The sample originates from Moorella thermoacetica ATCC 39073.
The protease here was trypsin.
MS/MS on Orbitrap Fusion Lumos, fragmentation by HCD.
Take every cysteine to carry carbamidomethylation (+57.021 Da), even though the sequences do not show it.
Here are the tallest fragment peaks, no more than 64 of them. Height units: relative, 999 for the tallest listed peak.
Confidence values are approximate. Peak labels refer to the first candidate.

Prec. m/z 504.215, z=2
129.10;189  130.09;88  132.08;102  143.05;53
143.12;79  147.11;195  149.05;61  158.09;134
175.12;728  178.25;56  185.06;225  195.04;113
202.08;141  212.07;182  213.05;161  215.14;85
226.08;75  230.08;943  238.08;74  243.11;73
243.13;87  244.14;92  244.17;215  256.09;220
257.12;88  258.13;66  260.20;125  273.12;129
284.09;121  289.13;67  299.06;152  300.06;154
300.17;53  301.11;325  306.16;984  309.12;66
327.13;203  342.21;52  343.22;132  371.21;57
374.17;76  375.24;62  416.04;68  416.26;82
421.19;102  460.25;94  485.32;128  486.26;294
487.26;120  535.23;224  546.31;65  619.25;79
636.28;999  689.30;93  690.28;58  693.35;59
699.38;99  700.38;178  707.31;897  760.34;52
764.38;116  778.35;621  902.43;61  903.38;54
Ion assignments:
* 175.12 = y1 +R
* 306.16 = y2 +M
* 421.19 = y3 +D
* 535.23 = y4 +N
* 636.28 = y5 +T
* 707.31 = y6 +A
* 778.35 = y7 +A
* 230.08 = b2 +DN
* 301.11 = b3 +A
* 158.09 = y1-NH3
* 289.13 = y2-NH3
* 619.25 = y5-NH3
* 689.30 = y6-H2O
* 690.28 = y6-NH3
* 760.34 = y7-H2O
* 212.07 = b2-H2O
* 213.05 = b2-NH3
* 284.09 = b3-NH3
* 202.08 = a2
* 273.12 = a3
* 257.12 = internal NAA
Proposed peptide: DNAATNDMR - 0.99
Elemental formula: C37H62N14O17S
Share of listed intensity explained: 60%
Bond coverage: 7 of 8
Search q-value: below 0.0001
Neutral mass: 1006.415 Da
Residues whose order the peaks leave open: D1-N2